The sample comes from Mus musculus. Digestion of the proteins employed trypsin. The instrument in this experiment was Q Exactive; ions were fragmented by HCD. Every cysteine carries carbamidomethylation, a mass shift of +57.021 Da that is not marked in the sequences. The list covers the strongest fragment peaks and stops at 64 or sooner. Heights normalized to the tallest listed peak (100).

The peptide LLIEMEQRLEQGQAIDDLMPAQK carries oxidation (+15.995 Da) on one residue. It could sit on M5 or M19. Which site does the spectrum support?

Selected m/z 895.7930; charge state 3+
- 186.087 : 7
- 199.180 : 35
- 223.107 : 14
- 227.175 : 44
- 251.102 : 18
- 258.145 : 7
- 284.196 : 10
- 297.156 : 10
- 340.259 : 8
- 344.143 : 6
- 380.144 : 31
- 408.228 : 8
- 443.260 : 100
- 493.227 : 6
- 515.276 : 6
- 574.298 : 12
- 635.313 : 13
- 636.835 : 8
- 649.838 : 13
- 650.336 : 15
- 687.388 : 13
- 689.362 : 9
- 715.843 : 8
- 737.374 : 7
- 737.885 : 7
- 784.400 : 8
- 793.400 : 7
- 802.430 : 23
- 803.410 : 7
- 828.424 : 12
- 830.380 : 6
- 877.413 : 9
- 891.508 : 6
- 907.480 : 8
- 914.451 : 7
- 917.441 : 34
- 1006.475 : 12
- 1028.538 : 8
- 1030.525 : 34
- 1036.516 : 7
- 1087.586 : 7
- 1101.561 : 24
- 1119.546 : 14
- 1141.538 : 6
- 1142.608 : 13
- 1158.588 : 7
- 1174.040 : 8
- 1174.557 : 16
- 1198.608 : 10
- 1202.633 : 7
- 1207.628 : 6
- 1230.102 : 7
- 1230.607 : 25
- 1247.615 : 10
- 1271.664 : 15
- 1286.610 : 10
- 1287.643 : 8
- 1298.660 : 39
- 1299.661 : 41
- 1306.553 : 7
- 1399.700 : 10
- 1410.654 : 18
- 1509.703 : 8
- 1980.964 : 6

Evidence: y8 at 917.441, y9 at 1030.525 and y10 at 1101.561. Fits M5. Does not fit M19. Assigned site M5: LLIEM[+15.9949]EQRLEQGQAIDDLMPAQK.

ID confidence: very strong, 99%
Peak assignments:
int. QG 186.087
a2 199.180
b2 227.175
y2-NH3 258.145
int. PAQ 297.156
b3 340.259
int. IDD 344.143
y4 443.260
b8 2+ 515.276
y5 574.298
y12-NH3 2+ 635.313
y6 687.388
y7-H2O 784.400
b14 2+ 828.424
y8 917.441
y9 1030.525
y10 1101.561
b9 1142.608
y21 2+ 1230.102
b10 1271.664
b17-H2O 1980.964